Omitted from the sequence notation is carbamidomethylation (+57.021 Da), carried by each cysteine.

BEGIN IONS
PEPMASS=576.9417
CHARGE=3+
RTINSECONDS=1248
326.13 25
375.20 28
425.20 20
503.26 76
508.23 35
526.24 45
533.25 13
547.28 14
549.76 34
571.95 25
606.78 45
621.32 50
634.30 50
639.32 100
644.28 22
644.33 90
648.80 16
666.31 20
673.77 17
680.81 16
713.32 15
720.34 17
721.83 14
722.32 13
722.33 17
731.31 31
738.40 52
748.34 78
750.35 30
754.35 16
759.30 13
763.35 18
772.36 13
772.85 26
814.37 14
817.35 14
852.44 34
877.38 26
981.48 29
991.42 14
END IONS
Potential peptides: {"MGHVTIVNENMQEAR": 0.99}
Formula: C70H117N23O24S2 | Precursor mass error: -2.9 ppm | Matched intensity: 57% | Bond coverage: 10 of 14
Fragment ions:
m/z 639.32: b6+
m/z 748.34: y6+
m/z 503.26: y4+
m/z 738.40: b7+
m/z 634.30: y5+
m/z 621.32: b6-H2O+
m/z 526.24: b5+
m/z 508.23: b5-H2O+
m/z 852.44: b8+
m/z 731.31: y6-NH3+
m/z 981.48: b9+
m/z 375.20: y3+
m/z 877.38: y7+
m/z 326.13: b3+
m/z 425.20: b4+
m/z 991.42: y8+

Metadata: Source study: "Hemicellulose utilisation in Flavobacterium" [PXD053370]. The origin of the sample is Flavobacterium sp. F52. Digestion: trypsin. For these measurements the instrument was Orbitrap Fusion.